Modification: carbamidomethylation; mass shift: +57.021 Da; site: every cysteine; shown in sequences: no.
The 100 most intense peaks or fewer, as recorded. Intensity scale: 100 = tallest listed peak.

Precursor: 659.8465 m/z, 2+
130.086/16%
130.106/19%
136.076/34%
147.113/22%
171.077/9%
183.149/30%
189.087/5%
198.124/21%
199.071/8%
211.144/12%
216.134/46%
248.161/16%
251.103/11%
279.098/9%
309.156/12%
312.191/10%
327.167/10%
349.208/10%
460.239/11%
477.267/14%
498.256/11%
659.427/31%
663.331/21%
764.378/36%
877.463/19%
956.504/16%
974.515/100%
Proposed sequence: ESKPLTGEQTTK (99%)
Molecular formula: C55H95N15O22; Bonds covered: 8 of 11; From protein: Fibronectin (FN1, Q28377); Organism: Equus caballus; Neutral mass: 1317.678 Da; Residues whose order the peaks leave open: E1-K3, G7-E8
Labelled peaks: y1 147.11; y2 248.16; y3 349.21; y4 477.27; y6 663.33; y7 764.38; y8 877.46; y9 974.52; y1-NH3 130.09; y4-NH3 460.24; y9-H2O 956.50; b2-H2O 199.07; b3-H2O 327.17; a2 189.09; internal-PL-CO 183.15; internal-SK-H2O 198.12; internal-PL 211.14; internal-SK 216.13; internal-PLT 312.19; internal-PLTGE 498.26

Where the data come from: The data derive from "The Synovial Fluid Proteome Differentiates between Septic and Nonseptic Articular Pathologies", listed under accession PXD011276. The sample was sourced from Equus caballus. Sample conditions: material: synovial fluid; health: healthy; collection: post mortem, abattoir; extract: ProteoMiner low-abundance protein enrichment, on-bead tryptic digest. Protease: trypsin. Measured on Q Exactive.